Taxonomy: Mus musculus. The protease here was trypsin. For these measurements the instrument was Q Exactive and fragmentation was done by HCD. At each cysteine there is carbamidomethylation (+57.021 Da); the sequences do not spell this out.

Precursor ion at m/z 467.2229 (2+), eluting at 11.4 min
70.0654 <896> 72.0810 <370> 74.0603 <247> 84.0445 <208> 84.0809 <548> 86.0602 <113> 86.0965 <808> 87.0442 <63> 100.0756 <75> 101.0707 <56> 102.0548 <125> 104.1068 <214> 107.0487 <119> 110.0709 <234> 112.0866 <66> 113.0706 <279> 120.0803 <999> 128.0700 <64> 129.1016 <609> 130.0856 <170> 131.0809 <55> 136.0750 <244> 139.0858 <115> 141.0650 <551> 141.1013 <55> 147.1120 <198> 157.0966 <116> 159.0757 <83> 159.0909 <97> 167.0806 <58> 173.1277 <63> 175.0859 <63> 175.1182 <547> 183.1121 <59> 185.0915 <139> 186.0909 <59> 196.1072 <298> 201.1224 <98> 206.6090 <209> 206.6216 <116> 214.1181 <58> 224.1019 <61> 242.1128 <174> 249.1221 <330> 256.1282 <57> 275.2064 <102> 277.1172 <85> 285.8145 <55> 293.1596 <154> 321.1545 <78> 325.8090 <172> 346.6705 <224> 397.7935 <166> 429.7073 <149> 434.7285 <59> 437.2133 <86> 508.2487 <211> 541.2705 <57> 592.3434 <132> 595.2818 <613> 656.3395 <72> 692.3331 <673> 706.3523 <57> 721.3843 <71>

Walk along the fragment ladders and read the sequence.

The neutral mass is 932.431 Da for the 2+ precursor at m/z 467.2229.

y fragments, read from the C-terminus, starting with one water and one proton (19.018):
y1 175.1182: +156.1004 = R
y3 437.2133: +262.0951 = a gap that fits D + F, or M + M (order open)
y4 508.2487: +71.0354 = A
y5 595.2818: +87.0331 = S
y6 692.3331: +97.0513 = P
What remains between the final y ion and the whole peptide (MH+)? 241.11 = an open gap

b series, read from the N-terminus, beginning at a proton (1.007):
b1 84.0445: +83.0372 = G with the terminal +26.02
b2 141.0650: +57.0205 = G
b3 242.1128: +101.0478 = T

Partial sequence: [Delta:H(2)C(2)]-GGTPSA{262.0951}R.

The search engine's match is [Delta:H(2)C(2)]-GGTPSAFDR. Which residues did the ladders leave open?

- FD: calculated 262.095, observed 262.0951
Whole peptide: calculated 932.435 Da, measured 932.431.

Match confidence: strong
Ions assigned: 70.0654 is Imm-P, 74.0603 is Imm-T, 84.0445 is b1, 112.0866 is Imm-R-NH3, 113.0706 is a2, 120.0803 is Imm-F, 131.0809 is internal GT-CO, 141.0650 is b2, 157.0966 is internal PS-CO, 159.0757 is internal GT, 167.0806 is internal PS-H2O, 175.1182 is y1, 185.0915 is internal PS, 214.1181 is a3, 224.1019 is b3-H2O, 242.1128 is b3, 256.1282 is internal GTP, 321.1545 is b4-H2O, 346.6705 is y6(2+), 437.2133 is y3, 508.2487 is y4, 595.2818 is y5, 692.3331 is y6